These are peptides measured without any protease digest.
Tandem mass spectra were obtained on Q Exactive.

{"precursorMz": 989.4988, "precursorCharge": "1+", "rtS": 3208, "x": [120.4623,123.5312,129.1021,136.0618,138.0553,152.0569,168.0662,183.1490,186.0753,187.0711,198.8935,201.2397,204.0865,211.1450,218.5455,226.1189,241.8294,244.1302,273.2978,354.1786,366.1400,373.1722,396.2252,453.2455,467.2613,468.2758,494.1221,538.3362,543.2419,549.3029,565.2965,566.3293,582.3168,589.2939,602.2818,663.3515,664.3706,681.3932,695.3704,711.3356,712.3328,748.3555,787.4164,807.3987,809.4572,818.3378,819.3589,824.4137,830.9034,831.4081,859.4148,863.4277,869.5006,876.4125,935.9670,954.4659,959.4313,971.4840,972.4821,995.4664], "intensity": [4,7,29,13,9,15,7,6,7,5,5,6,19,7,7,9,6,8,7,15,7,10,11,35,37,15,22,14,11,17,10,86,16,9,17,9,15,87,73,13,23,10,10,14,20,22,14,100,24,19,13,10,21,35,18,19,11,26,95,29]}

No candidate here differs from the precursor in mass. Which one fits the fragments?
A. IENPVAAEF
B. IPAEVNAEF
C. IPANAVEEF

The answer is C, IPANAVEEF.

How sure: secure, 99%
Peaks accounted for: 183.15 -> a2 | 211.15 -> b2 | 354.18 -> internal PANA | 396.23 -> b4 | 453.25 -> internal PANAV | 467.26 -> b5 | 538.34 -> a6 | 549.30 -> b6-NH3 | 566.33 -> b6 | 695.37 -> b7 | 807.40 -> b8-NH3 | 824.41 -> b8 | 876.41 -> y8 | 971.48 -> precursor-H2O | 972.48 -> precursor-NH3